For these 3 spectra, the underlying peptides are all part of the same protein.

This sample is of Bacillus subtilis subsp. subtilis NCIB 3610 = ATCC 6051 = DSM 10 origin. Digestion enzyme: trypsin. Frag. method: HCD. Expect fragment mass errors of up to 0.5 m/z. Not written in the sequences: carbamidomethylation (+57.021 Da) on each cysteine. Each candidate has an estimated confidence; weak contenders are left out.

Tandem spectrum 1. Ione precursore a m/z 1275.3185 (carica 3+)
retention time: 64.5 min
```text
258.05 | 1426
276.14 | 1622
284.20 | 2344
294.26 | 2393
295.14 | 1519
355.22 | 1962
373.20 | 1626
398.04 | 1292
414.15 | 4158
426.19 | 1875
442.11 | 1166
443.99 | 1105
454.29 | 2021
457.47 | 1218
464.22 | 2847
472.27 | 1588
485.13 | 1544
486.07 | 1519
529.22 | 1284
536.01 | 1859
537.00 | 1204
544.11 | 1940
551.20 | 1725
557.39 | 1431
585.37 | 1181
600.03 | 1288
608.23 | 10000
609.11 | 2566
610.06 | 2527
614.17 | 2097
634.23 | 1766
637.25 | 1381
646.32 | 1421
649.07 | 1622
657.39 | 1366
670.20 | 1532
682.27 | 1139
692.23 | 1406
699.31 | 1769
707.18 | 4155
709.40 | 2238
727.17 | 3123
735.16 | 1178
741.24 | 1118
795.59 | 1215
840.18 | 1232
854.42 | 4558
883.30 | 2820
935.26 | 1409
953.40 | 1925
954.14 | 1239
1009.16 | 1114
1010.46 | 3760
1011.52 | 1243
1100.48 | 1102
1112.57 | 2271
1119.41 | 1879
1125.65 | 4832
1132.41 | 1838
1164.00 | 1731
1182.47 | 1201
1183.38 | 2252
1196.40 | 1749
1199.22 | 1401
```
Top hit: DGKLPVVNFAAGGVATPADAALM[Oxidation]M[Oxidation]QLGADGVFVGSGIFK
Conf.: 99%
Next best: nothing close
Labelled peaks:
* 608.23 = y6
* 1125.65 = y11
* 854.42 = y8
* 414.15 = b4
* 707.18 = y7
* 1010.46 = y10
* 464.22 = y4
* 609.11 = y6 M+1
* 294.26 = y2
* 1112.57 = b11
* 709.40 = b7
* 355.22 = b7 2+
* 953.40 = y9 or b9-NH3
* 1164.00 = y23 2+
* 551.20 = y5
* 276.14 = y2-H2O or y5 2+
* 1011.52 = y10 M+1
* 585.37 = b12 2+

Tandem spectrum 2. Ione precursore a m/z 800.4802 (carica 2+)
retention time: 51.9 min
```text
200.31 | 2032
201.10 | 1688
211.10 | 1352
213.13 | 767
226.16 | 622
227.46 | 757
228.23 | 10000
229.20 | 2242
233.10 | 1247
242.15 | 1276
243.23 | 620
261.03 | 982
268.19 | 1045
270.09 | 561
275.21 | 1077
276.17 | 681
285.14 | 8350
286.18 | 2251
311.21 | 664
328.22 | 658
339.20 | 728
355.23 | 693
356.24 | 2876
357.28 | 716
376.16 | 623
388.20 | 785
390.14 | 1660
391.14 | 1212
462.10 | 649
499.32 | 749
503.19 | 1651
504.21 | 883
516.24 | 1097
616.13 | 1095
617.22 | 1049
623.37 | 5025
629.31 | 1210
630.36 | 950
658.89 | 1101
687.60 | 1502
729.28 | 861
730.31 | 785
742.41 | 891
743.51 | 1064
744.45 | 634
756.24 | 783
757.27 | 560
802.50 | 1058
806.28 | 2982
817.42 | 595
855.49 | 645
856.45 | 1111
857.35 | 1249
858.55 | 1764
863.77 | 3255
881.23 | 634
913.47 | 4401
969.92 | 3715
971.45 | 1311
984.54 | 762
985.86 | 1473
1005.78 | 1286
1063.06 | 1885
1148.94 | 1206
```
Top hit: NLGAPYELLLQIKK
Conf.: 99%
Next best: nothing close
Labelled peaks:
* 228.23 = b2
* 285.14 = b3
* 623.37 = y10 2+
* 356.24 = b4
* 200.31 = a2
* 858.55 = b8
* 211.10 = b2-NH3
* 971.45 = b9
* 629.31 = y5
* 516.24 = y4
* 616.13 = b6
* 275.21 = y2
* 743.51 = y13 2+
* 268.19 = b3-NH3
* 742.41 = y6
* 388.20 = y3
* 984.54 = y8
* 499.32 = y4-NH3
* 339.20 = b4-NH3
* 357.28 = b4 M+1
* 328.22 = a4
* 855.49 = y7

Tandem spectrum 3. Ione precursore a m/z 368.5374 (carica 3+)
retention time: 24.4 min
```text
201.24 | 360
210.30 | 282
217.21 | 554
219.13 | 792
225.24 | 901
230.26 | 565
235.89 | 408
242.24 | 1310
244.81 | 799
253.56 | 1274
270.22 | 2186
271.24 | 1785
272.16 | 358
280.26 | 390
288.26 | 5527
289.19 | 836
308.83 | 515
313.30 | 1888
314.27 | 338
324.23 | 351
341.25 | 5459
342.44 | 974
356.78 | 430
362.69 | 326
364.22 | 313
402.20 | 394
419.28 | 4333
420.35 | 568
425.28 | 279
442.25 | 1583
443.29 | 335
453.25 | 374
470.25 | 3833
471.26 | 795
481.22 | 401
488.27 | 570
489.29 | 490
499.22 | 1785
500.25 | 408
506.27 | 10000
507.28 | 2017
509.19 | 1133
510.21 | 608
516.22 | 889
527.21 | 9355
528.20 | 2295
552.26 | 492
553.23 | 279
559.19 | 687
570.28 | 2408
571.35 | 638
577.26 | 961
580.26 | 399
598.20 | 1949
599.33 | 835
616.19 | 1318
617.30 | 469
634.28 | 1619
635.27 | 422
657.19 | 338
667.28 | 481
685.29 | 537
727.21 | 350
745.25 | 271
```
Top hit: RIAEGASMLR
Conf.: 99%
Next best: nothing close
Labelled peaks:
* 506.27 = y4
* 527.21 = b5
* 288.26 = y2
* 341.25 = b3
* 419.28 = y3
* 470.25 = b4
* 528.20 = b5 M+1
* 270.22 = b2
* 507.28 = y4 M+1
* 598.20 = b6
* 313.30 = a3
* 634.28 = y6
* 442.25 = a4
* 242.24 = a2
* 577.26 = y5
* 599.33 = b6 M+1
* 471.26 = b4 M+1
* 488.27 = y4-H2O
* 420.35 = y3 M+1
* 685.29 = b7
* 635.27 = y6 M+1
* 402.20 = y3-NH3
* 453.25 = b4-NH3
* 324.23 = b3-NH3

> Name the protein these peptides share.
Pyridoxal 5'-phosphate synthase subunit PdxS (pdxS, P37527).

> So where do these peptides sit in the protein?
RIAEGASMLR (138-147), NLGAPYELLLQIKK (188-201), DGKLPVVNFAAGGVATPADAALMMQLGADGVFVGSGIFK (202-240).

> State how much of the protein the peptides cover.
21% (63 of 294 residues).